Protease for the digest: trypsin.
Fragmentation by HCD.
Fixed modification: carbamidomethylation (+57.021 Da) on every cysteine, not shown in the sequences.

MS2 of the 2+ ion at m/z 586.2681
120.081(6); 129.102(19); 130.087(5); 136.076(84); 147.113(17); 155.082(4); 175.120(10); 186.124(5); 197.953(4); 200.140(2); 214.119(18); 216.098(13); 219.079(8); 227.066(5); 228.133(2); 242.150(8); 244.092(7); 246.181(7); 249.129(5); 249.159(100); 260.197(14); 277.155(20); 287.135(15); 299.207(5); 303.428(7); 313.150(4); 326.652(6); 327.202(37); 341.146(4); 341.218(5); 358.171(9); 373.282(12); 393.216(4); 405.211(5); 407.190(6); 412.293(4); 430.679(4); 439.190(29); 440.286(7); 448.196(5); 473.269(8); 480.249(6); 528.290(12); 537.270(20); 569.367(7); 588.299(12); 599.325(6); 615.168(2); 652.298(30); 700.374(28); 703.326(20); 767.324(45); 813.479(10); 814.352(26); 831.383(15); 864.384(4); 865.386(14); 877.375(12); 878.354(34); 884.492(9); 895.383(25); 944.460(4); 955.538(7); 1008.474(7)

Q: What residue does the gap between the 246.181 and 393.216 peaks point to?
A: Subtraction gives 147.035, which matches the residue mass of methionine (M) with oxidation (147.035).

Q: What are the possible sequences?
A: YLQDN(+0.98)GSM(+15.99)VK
ID confidence: confident
Other contenders: none

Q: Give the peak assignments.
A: 129.10 [y1-H2O]; 130.09 [y1-NH3]; 136.08 [Imm-Y]; 147.11 [y1]; 216.10 [QD-CO internal]; 242.15 [LQ internal]; 244.09 [QD internal]; 246.18 [y2]; 249.16 [a2]; 277.16 [b2]; 326.65 [y6²⁺]; 393.22 [y3]; 405.21 [b3]; 439.19 [y8-H2O²⁺]; 448.20 [y8²⁺]; 473.27 [y5-CH4SO]; 480.25 [y4]; 537.27 [y5]; 588.30 [y6-CH4SO]; 652.30 [y6]; 703.33 [y7-CH4SO]; 767.32 [y7]; 831.38 [y8-CH4SO]; 877.38 [y8-H2O]; 878.35 [y8-NH3]; 895.38 [y8]; 1008.47 [y9]

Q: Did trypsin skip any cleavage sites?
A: No missed sites.

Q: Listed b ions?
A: b2 and b3.

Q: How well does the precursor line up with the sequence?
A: Since the calculated m/z is 586.2686, the error works out to -0.9 ppm.